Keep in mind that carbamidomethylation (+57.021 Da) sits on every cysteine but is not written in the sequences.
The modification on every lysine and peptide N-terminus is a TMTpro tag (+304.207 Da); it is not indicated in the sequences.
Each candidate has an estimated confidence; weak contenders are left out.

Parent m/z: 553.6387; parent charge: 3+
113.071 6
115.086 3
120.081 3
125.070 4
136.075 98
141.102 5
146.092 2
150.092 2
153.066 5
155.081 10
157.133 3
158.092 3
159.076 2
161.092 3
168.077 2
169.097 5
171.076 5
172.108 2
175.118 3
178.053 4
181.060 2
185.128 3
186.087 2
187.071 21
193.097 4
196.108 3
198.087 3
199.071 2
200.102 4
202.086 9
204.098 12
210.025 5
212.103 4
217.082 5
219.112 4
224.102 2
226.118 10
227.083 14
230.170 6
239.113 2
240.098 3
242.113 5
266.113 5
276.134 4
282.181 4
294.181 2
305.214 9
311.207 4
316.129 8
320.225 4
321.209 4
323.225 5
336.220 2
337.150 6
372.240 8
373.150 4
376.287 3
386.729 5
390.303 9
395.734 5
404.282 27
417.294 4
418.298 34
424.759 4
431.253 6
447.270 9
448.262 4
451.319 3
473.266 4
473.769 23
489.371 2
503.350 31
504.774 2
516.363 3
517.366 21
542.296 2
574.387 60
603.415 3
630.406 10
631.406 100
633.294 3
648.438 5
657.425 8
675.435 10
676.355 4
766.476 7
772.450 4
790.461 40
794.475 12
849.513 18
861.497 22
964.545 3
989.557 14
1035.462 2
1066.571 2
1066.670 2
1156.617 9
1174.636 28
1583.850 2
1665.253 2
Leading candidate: VVATDAQQGPALAN
Probability correct: 99%
Molecular formula: C65[13C]7H120N18[15N]2O24 | Error: -1.0 ppm | Explained intensity: 34% | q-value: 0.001 | Observed mass: 1657.894 Da | Order not fixed by the main ion series: P10-L12, A13-N14
Ion assignments:
574.387  b(3)
790.461  b(5)
503.350  b(2)
1174.636  b(9)
404.282  b(1)
861.497  b(6)
187.071  y(2)-NH3
989.557  b(7)
204.098  y(2)
675.435  b(4)
226.118  int(GPA)
305.214  cleaved tag
1156.617  b(9)-H2O
657.425  b(4)-H2O
282.181  int(PAL)
772.450  b(5)-H2O
376.287  a(1)
186.087  y(2)-H2O
542.296  y(6)

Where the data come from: Cleaved with trypsin. Instrument of acquisition: Orbitrap Exploris 480. Note that fragments of known charge are reported as if singly charged.